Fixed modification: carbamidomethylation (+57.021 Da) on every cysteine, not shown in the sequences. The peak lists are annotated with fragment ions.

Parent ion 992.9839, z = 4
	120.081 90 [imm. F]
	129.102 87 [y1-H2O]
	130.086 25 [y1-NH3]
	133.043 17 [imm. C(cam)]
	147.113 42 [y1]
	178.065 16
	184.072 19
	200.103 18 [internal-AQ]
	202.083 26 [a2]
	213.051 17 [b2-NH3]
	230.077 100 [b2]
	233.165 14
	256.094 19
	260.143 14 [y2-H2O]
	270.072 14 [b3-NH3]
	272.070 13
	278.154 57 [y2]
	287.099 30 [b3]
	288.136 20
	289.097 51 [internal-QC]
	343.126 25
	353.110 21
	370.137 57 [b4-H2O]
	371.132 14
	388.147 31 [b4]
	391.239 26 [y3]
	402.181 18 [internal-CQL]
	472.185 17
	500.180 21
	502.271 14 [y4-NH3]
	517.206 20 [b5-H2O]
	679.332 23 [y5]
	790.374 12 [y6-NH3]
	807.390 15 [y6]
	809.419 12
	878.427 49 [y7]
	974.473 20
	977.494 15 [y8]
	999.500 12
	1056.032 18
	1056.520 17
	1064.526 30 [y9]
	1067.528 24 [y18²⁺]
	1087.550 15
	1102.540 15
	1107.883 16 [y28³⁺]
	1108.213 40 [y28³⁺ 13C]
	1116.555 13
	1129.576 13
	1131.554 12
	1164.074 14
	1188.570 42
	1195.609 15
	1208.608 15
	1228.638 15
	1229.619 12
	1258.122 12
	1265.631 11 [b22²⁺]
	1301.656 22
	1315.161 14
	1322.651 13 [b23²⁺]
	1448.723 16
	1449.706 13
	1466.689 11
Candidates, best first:
* NDGTFIGYKERPQDVDQREAPLNNFSVAQCQLMK: good, 90%
Elemental formula: C170H266N50O56S2; Precursor error: +3.0 ppm; Share of listed intensity explained: 65%; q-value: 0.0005; Neutral mass: 3967.906 Da; Residues whose order the peaks leave open: N1-D2, F5-I6, G7-D16, Q17-L22, N24-F25, C30-Q31

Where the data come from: The origin of the sample is Homo sapiens. Conditions of this sample: strain: HEK293T; material: cells; genotype: HA-AKT1 overexpression; time: 48 h post transfection; extract: HA immunoprecipitation, AKT1 gel band. Proteins were digested with trypsin. MS/MS on Orbitrap Fusion Lumos, fragmentation by HCD.